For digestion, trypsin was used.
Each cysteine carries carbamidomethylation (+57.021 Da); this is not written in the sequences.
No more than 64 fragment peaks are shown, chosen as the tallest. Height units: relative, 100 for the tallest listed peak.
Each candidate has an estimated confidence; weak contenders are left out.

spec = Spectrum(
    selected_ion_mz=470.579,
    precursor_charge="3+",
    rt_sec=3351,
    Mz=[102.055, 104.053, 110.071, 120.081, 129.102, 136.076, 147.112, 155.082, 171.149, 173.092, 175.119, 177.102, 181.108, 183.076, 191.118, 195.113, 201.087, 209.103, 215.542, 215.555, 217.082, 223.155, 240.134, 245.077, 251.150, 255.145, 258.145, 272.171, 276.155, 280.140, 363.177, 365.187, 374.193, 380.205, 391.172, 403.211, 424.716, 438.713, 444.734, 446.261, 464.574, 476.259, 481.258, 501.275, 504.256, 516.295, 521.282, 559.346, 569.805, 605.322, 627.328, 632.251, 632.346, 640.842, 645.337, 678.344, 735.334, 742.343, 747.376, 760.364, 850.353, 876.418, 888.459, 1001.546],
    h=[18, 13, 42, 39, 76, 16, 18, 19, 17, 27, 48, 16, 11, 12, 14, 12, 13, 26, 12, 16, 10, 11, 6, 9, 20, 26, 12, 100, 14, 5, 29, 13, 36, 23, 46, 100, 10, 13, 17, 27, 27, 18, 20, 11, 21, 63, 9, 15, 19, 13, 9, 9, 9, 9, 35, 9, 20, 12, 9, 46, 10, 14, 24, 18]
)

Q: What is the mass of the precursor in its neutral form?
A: 1408.715 Da, from (m/z − 1.00728) × 3.

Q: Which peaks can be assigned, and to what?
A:
102.055	a1
104.053	M immonium
110.071	H immonium
173.092	a2
175.119	y1
181.108	internal AH-CO
183.076	b2-H2O
201.087	b2
209.103	internal AH
217.082	internal DE-CO
223.155	internal HL-CO
245.077	internal DE
251.150	internal HL
255.145	y2-NH3
272.171	y2
280.140	internal AAH
374.193	b7-H2O(2+)
380.205	y9(3+)
391.172	b4-H2O
403.211	y3
438.713	b8-H2O(2+)
444.734	y7(2+)
464.574	precursor-H2O(3+)
501.275	y8(2+)
504.256	b9(2+)
516.295	y4
569.805	y9(2+)
605.322	y10(2+)
627.328	y5-H2O
632.346	b6-H2O
640.842	y11(2+)
645.337	y5
747.376	b7-H2O
760.364	y6
876.418	b8-H2O
888.459	y7
1001.546	y8

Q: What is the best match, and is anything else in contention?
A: EAAHLKDELMPR
Reliability: 99%